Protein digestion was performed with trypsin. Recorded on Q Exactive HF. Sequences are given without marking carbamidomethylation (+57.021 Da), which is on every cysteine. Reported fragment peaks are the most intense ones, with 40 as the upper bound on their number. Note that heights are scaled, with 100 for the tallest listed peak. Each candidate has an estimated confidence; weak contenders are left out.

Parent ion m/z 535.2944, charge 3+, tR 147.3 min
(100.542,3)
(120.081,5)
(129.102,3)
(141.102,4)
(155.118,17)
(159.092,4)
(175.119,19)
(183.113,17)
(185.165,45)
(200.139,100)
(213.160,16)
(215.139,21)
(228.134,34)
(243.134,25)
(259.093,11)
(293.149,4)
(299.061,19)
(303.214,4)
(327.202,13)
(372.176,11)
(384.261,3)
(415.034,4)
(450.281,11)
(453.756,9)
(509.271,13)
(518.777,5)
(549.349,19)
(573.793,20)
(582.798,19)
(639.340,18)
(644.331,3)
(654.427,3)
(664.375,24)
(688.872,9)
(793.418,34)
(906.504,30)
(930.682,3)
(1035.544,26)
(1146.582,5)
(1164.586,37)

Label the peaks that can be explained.
| m/z | ion |
|---|---|
| 120.081 | immonium F |
| 175.119 | y1+ |
| 185.165 | internal LV-CO |
| 200.139 | a2+ |
| 213.160 | internal LV |
| 215.139 | internal IE-CO |
| 228.134 | b2+ |
| 243.134 | internal IE |
| 259.093 | internal EE |
| 303.214 | y2+ |
| 327.202 | b3+ |
| 372.176 | internal IEE |
| 450.281 | y3+ |
| 453.756 | y7++ |
| 509.271 | y8-H2O++ |
| 549.349 | y4+ |
| 573.793 | y9-H2O++ |
| 582.798 | y9++ |
| 639.340 | y10++ |
| 664.375 | y5+ |
| 688.872 | y11++ |
| 793.418 | y6+ |
| 906.504 | y7+ |
| 1035.544 | y8+ |
| 1146.582 | y9-H2O+ |
| 1164.586 | y9+ |

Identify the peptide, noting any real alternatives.
NLVIEELEDVFKR
Chance of being right: 99%